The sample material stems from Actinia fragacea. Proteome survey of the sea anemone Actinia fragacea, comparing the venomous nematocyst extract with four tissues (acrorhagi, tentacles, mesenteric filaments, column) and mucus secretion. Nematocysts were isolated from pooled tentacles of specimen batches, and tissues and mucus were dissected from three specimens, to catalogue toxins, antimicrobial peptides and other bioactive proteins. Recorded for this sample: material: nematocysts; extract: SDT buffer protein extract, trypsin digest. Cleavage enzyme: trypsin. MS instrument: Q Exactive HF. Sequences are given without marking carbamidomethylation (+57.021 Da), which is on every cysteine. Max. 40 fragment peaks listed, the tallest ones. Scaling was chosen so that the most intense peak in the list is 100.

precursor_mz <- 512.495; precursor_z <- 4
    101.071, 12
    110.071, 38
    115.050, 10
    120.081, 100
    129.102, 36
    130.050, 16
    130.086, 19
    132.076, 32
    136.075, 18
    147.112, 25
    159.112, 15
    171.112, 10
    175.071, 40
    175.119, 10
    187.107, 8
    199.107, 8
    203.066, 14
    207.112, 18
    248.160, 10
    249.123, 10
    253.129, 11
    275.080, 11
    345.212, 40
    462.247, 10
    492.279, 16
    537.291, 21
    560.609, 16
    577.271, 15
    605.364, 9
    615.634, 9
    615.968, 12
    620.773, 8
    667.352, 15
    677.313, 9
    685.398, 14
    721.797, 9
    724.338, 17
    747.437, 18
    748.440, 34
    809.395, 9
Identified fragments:
mz,ion
147.112,y1
248.160,y2
345.212,y3
492.279,y4
605.364,y5
537.291,y9^2+
615.634,y15^3+
203.066,b2
721.797,b12^2+
129.102,y1-H2O
130.086,y1-NH3
175.071,a2
171.112,internal PT-CO
199.107,internal PT
110.071,imm(H)
120.081,imm(F)
136.075,imm(Y)
615.968,y15^3+ isotope
Sequences that fit:
1. DSFEDKDHPAYHLFPTK, 90%
Modified residues: none
Elemental formula: C94H131N23O29
From protein: Gelsolin-like protein 2 (LOC116299201, A0A6P8I6U1)
Residues: 260-276
Precursor neutral mass: 2045.951 Da
Residues whose order the peaks leave open: D1-S2, F3-H8, P9-H12